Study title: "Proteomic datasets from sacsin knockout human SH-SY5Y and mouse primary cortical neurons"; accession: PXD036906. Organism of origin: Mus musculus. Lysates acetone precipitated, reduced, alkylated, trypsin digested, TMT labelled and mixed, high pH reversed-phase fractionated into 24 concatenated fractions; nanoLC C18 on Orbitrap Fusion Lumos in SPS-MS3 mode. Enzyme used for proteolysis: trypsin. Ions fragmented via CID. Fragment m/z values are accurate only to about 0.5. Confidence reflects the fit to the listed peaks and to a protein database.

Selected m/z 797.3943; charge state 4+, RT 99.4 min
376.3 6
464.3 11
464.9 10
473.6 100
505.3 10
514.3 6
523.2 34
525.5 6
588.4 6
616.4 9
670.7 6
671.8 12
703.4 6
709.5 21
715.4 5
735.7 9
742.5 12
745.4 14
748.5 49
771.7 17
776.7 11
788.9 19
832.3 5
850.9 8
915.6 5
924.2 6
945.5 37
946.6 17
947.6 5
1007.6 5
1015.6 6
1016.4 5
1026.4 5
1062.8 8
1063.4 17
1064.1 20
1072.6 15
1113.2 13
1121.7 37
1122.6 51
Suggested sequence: (tmt)-LTTASEGC(cam)SGFQETEDSIVPNTQEK(tmt) 90%
Modifications: a TMT 6/10/11-plex tag on the N-terminus, carbamidomethylation on C8 and a TMT 6/10/11-plex tag on K25; Monoisotopic mass: 3185.5440 Da; Share of listed intensity explained: 45%; Backbone bonds with an ion: 9 of 24; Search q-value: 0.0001; Protein match: A-kinase anchor protein SPHKAP (Sphkap, Q6NSW3)
Fragment assignments:
376.3 6 y1+
464.3 11 none
464.9 10 none
473.6 100 y6++
505.3 10 y2+
514.3 6 none
523.2 34 y7++
525.5 6 none
588.4 6 a4+
616.4 9 b4+
670.7 6 none
671.8 12 none
703.4 6 b5+
709.5 21 none
715.4 5 none
735.7 9 none
742.5 12 none
745.4 14 none
748.5 49 none
771.7 17 none
776.7 11 none
788.9 19 none
832.3 5 b6+
850.9 8 y13-H2O++
915.6 5 none
924.2 6 y14++
945.5 37 y6+
946.6 17 y6+ iso1
947.6 5 none
1007.6 5 none
1015.6 6 b17++
1016.4 5 none
1026.4 5 none
1062.8 8 none
1063.4 17 none
1064.1 20 none
1072.6 15 none
1113.2 13 none
1121.7 37 b19++
1122.6 51 none